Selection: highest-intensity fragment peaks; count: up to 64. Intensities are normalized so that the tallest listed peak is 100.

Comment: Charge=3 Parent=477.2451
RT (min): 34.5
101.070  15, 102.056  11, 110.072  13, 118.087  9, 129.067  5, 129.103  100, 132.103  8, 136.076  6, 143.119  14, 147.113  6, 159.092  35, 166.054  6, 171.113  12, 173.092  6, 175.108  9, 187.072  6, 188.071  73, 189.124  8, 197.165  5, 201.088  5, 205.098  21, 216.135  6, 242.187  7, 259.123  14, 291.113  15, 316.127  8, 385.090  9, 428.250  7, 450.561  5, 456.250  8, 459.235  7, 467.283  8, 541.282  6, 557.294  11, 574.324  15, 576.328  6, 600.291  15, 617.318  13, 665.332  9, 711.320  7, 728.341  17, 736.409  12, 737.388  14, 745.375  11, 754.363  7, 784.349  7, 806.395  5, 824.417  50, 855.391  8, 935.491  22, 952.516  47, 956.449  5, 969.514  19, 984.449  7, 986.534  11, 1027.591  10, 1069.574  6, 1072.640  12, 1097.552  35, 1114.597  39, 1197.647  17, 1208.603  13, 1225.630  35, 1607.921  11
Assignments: 205.098 y1 +W, 617.318 y4 +RQQ, 745.375 y5 +Q, 242.187 b2 +KL, 428.250 b4 +GE, 557.294 b5 +E, 969.514 b8 +QQR, 1225.630 b10 +QQ, 316.127 y2-NH3, 600.291 y4-NH3, 1208.603 b10-NH3, 541.282 internal QQRQ, 101.070 Q immonium, 102.056 E immonium, 159.092 W immonium
Top hit: KLGEEQQRQQW
ID confidence: 99%
Alternative assignments: -
Chemical formula: C61H96N20O20 | Theoretical neutral mass: 1428.7110 Da | Backbone bonds with an ion: 7 of 10 | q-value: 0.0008 | Protein's organism: Homo sapiens | Stretches of unproven order: K1-L2, G3-E4

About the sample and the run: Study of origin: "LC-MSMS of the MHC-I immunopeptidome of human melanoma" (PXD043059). In terms of species, the sample is from Homo sapiens. Experimental condition: extract: MHC class I immunoprecipitated peptides. No protease step here; the peptides were measured undigested. Instrument of acquisition: orbitrap.